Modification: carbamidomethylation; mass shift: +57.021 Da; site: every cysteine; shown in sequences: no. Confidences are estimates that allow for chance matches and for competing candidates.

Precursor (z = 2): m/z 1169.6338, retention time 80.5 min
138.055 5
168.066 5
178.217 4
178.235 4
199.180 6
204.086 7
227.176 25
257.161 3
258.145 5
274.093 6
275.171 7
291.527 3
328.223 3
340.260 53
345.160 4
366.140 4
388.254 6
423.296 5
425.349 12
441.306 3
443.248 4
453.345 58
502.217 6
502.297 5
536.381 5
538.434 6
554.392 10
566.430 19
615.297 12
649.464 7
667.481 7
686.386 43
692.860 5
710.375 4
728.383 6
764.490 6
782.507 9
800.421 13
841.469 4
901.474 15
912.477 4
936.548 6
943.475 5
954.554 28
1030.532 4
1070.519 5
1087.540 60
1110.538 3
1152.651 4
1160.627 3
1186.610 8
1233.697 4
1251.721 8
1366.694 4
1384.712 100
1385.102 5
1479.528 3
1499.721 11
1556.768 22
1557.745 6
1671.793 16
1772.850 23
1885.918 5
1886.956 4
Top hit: LIILLTDGDPTVGETNPSNIQK - almost certain, 99%
Calculated mass: 2337.2428 Da | Matched intensity: 84% | Bonds covered: 17 of 21 | Specificity: one end was not made by the enzyme | Order not shown by the fragments: P10-T11, P17-S18, Q21-K22
Peak identities:
ion	m/z
a2+	199.180
b2+	227.176
y2-H2O+	257.161
y2-NH3+	258.145
y2+	275.171
int. LLT	328.223
b3+	340.260
y3+	388.254
a4+	425.349
int. ILLT	441.306
b4+	453.345
y4+	502.297
a5+	538.434
b5+	566.430
b6-H2O+	649.464
b6+	667.481
y6+	686.386
y13++	692.860
b7-H2O+	764.490
b7+	782.507
y7+	800.421
y8+	901.474
b9-H2O+	936.548
y18++	943.475
b9+	954.554
y9+	1030.532
y10-NH3+	1070.519
y10+	1087.540
b11+	1152.651
p-H2O++	1160.627
y11+	1186.610
b12-H2O+	1233.697
b12+	1251.721
y13-H2O+	1366.694
y13+	1384.712
y14+	1499.721
y15+	1556.768
y16+	1671.793
y17+	1772.850
y18+	1885.918

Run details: Proteolysis: trypsin. How were the spectra acquired? On Orbitrap Fusion Lumos, using HCD.